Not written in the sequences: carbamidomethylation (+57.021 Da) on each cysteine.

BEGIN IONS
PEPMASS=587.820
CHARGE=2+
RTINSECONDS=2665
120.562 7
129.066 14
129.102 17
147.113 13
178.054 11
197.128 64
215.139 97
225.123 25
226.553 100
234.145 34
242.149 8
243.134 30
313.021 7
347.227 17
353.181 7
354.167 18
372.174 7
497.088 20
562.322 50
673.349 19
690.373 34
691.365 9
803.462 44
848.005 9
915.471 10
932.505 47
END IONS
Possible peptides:
  EIELQSQLSK (very high, 99%)
Modifications: none
Elemental formula: C50H87N13O19
Explained intensity: 66%
Cleavages seen: 7 of 9
Termini: one end was not made by the enzyme
Peaks accounted for: 147.11 [y1 +K]; 234.15 [y2 +S]; 347.23 [y3 +L]; 562.32 [y5 +SQ]; 690.37 [y6 +Q]; 803.46 [y7 +L]; 932.51 [y8 +E]; 243.13 [b2 +EI]; 372.17 [b3 +E]; 129.10 [y1-H2O]; 673.35 [y6-NH3]; 915.47 [y8-NH3]; 225.12 [b2-H2O]; 354.17 [b3-H2O]; 215.14 [a2]; 242.15 [internal LQ]

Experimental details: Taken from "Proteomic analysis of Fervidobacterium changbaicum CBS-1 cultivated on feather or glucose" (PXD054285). Organism(s): Fervidobacterium changbaicum. For digestion, trypsin was used. These spectra were measured on Orbitrap Exploris 480.